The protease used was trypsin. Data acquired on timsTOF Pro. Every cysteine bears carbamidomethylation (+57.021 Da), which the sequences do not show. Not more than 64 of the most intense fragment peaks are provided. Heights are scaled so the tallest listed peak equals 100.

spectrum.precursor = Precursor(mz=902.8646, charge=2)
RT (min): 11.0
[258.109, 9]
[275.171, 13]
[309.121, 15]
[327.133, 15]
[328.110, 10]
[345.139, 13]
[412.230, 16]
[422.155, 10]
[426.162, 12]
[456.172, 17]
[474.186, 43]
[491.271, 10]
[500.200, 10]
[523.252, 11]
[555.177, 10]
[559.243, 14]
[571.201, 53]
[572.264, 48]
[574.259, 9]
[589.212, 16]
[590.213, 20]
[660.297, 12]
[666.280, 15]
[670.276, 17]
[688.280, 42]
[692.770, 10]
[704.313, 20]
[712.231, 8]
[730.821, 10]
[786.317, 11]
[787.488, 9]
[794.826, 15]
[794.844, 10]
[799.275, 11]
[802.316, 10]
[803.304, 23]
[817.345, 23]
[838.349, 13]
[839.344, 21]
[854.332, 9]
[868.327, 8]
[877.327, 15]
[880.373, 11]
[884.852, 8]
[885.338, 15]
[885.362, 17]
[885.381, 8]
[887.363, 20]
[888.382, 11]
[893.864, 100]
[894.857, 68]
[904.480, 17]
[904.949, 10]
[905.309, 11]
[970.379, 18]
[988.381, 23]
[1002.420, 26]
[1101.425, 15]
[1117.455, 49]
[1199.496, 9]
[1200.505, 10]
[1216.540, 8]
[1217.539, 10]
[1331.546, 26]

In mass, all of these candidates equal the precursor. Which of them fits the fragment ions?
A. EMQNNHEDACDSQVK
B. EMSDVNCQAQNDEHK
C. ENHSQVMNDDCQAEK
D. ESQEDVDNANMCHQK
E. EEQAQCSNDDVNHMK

The answer is ESQEDVDNANMCHQK, option D. Per candidate, the matched b and y ions number 1 for A, 1 for B, 1 for C, 18 for D and 1 for E.

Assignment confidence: very high
Peak assignments: prec-18^2 893.86, b5-18 571.20, y9 1117.46, y4 572.26, b4 474.19, b6 688.28, y8 1002.42, y11 1331.55, y6 817.35, b7 803.30, b9 988.38, b9-18 970.38, b6-18 670.28, b4-18 456.17, y3 412.23, b5 589.21, b3-18 327.13, y11^2 666.28, y13^2 794.83, y2 275.17, b3 345.14, y14^2 838.35, y7 888.38, y13-17^2 786.32, y10-17 iso1 1200.51, b3-17 328.11, y10 iso1 1217.54, y10-17 1199.50, QE internal 258.11, y10 1216.54